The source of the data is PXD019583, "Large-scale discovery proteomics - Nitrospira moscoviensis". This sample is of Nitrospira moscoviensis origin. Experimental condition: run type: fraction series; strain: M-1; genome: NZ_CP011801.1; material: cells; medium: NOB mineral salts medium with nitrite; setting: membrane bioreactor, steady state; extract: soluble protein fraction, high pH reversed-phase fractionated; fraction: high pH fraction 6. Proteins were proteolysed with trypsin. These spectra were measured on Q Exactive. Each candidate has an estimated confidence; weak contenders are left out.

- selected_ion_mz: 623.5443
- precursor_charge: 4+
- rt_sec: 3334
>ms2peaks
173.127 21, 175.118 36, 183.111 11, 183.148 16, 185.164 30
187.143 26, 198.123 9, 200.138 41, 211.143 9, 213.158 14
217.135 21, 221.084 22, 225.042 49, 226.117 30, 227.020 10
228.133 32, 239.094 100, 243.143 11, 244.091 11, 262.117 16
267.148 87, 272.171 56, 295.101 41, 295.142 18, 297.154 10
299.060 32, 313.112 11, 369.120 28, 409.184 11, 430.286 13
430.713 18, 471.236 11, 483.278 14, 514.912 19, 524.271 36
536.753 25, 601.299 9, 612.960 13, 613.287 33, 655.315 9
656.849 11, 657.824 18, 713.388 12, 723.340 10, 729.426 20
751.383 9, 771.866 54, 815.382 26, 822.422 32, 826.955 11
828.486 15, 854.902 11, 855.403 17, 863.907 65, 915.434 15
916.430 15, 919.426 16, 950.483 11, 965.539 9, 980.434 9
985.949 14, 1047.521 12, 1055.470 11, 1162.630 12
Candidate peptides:
  FFNLDQPSPMNKPDEEGDRVR - 99%
Bonds covered: 11 of 20; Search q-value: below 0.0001; Species: Nitrospira moscoviensis; Observed mass: 2490.148 Da
Fragment assignments: y1 175.118; y3 430.286; y7^2+ 430.713; y9^2+ 536.753; y11^2+ 657.824; y12^2+ 723.340; y13^2+ 771.866; y13^3+ 514.912; y14^2+ 815.382; y15^2+ 863.907; b2 295.142; b3 409.184; y9-17 1055.470; y15-18^2+ 854.902; y15-17^2+ 855.403; y16-17^2+ 919.426; a2 267.148; internal PMNK 471.236; internal PSPMNK 655.315